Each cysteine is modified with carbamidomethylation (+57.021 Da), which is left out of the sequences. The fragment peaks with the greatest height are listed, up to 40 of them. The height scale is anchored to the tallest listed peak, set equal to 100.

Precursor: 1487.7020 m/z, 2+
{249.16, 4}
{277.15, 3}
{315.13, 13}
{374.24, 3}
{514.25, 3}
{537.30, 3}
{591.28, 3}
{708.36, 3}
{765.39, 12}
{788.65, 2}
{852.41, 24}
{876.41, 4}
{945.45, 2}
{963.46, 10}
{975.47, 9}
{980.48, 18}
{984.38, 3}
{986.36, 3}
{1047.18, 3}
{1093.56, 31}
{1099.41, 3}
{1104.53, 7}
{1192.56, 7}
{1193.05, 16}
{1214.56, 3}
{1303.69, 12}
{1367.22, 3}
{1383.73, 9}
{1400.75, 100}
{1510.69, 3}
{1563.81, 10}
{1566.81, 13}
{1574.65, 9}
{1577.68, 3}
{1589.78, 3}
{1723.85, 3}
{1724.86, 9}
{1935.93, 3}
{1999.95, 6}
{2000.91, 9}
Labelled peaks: 374.24 y3 +NLK | 537.30 y4 +Y | 708.36 y6 +GN | 765.39 y7 +G | 852.41 y8 +S | 980.48 y9 +Q | 1093.56 y10 +I | 1303.69 y12 +PI | 1400.75 y13 +P | 1563.81 y14 +Y | 1723.85 y15 +C | 1192.56 y21(2+) | 277.15 b2 +YL | 591.28 b6 | 876.41 b9 +PST | 975.47 b10 +V | 1104.53 b11 +E | 1574.65 b14 +M[Oxidation]CY | 963.46 y9-NH3 | 1383.73 y13-NH3 | 1935.93 y17-CH4SO | 249.16 a2 | 315.13 internal AGAD | 514.25 internal PSTVE | 1193.05 y21(2+) M+1
Top candidate: YLAGADPSTVEM[Oxidation]CYPPIIQSGGNYNLK
Match confidence: 0.99
Not ruled out: nothing close
Monoisotopic mass: 2973.3888 Da | Intensity explained: 82% | Source protein: FACT complex subunit SPT16 (SUPT16H, Q9Y5B9) | Organism: Homo sapiens | Residues the ladder does not order: Y1-L2, A3-D6, P7-T9, P16-I17, G22-N23, N25-K27

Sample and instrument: The specimen is from Homo sapiens. Sample details: strain: LoVo. Enzymatic digestion was performed using trypsin. MS/MS fragmentation: HCD.